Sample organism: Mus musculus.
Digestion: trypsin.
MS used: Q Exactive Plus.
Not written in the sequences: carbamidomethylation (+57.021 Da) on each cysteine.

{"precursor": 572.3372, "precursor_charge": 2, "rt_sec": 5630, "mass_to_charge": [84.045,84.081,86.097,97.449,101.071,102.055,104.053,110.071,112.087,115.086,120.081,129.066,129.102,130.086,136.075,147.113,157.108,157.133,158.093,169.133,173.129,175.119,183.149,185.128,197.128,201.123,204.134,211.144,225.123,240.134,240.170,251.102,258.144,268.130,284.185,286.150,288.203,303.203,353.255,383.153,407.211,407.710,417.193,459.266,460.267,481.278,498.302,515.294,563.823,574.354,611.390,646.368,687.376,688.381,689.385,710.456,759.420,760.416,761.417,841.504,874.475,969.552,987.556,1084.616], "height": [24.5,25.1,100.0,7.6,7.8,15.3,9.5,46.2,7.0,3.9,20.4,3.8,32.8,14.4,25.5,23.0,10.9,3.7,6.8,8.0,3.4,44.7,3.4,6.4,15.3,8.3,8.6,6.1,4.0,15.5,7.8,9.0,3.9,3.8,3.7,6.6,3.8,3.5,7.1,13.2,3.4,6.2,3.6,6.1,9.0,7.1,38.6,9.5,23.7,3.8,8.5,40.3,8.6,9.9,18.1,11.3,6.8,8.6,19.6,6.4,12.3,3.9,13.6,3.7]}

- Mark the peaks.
  - y1 +R, 175.12
- y5, 646.37
- y7 +ID, 874.48
- y8 +I, 987.56
- b4, 498.30
- b5 +I, 611.39
- b6 +V, 710.46
- b7 +M, 841.50
- b8 +Q, 969.55
- y1-H2O, 157.11
- y1-NH3, 158.09
- y2-NH3, 286.15
- y3-NH3, 417.19
- b4-NH3, 481.28
- precursor-NH3^2, 563.82
- imm. Q-NH3, 84.05
- imm. L/I, 86.10
- imm. Q, 101.07
- imm. M, 104.05
- imm. R-NH3, 112.09

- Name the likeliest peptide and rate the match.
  {"RIIDIVMQR": "99%"}

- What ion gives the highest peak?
  Ion imm. L/I is the peak at m/z 86.097: the immonium ion of leucine or isoleucine.

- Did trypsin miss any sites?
  After R1; 1 in total.